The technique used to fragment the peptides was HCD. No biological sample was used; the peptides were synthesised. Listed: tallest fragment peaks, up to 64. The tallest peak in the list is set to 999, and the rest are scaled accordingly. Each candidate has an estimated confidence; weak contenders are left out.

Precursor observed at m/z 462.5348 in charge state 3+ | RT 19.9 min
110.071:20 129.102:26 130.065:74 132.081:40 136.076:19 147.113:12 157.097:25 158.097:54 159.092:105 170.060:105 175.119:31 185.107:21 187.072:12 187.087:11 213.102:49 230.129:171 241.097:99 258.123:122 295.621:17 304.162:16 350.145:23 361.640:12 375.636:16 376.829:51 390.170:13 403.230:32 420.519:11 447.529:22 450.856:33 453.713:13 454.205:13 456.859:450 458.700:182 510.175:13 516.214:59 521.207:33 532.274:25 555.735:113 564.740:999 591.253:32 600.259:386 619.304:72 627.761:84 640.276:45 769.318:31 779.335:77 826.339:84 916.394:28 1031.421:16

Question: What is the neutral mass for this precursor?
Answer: 1384.583 Da; that is (m/z − 1.00728) times 3.

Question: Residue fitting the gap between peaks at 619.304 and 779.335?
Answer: gap=160.031; residue=cysteine (C) with carbamidomethylation; residue mass=160.031

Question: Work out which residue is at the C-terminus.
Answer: It is arginine (R).

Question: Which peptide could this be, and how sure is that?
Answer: WAPDHC(+57.02)SEVER
Match confidence: near certain, 99%

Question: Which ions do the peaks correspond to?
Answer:
110.071  immonium H
159.092  immonium W
175.119  y(1)
230.129  a(2)
258.123  b(2)
304.162  y(2)
350.145  int. PDH
376.829  y(9)+++
390.170  y(6)++
403.230  y(3)
456.859  prec-NH3+++
458.700  y(7)++
510.175  int. PDHC(+57.02)
516.214  y(8)++
532.274  y(4)
555.735  y(9)-H2O++
564.740  y(9)++
591.253  y(10)-H2O++
600.259  y(10)++
619.304  y(5)
779.335  y(6)
916.394  y(7)
1031.421  y(8)